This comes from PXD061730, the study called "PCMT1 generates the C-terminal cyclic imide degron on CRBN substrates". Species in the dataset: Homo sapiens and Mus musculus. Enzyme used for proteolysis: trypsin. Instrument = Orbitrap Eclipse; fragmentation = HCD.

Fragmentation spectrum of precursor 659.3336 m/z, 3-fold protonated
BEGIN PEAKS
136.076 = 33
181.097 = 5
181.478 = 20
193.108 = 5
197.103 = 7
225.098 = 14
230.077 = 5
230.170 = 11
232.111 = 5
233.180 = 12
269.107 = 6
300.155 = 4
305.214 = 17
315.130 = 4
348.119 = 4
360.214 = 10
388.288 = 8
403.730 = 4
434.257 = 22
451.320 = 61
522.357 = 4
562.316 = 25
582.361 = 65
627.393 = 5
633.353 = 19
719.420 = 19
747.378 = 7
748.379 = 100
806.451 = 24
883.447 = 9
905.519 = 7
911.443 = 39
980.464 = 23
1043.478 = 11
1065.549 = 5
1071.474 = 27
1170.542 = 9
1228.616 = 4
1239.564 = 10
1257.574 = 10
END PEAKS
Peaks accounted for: 451.320 (y1) | 582.361 (y2) | 719.420 (y3) | 360.214 (y3(2+)) | 806.451 (y4) | 403.730 (y4(2+)) | 905.519 (y5) | 1065.549 (y6) | 1228.616 (y7) | 434.257 (b1) | 562.316 (b2) | 633.353 (b3) | 748.379 (b4) | 911.443 (b5) | 1071.474 (b6) | 1170.542 (b7) | 1257.574 (b8) | 1239.564 (b8-H2O) | 883.447 (a5) | 1043.478 (a6) | 197.103 (SH-CO internal) | 225.098 (SH internal) | 269.107 (HM internal) | 315.130 (QAD internal) | 136.076 (imm Y) | 305.214 (intact tag)
Top hit: (tmtpro)-EQADYC(cam)VSHMK(tmtpro)
Confidence in the match: very strong
Elemental formula: C72[13C]14H136N18[15N]4O26S2
Calculated mass: 1974.9789 Da
Explained intensity: 83%
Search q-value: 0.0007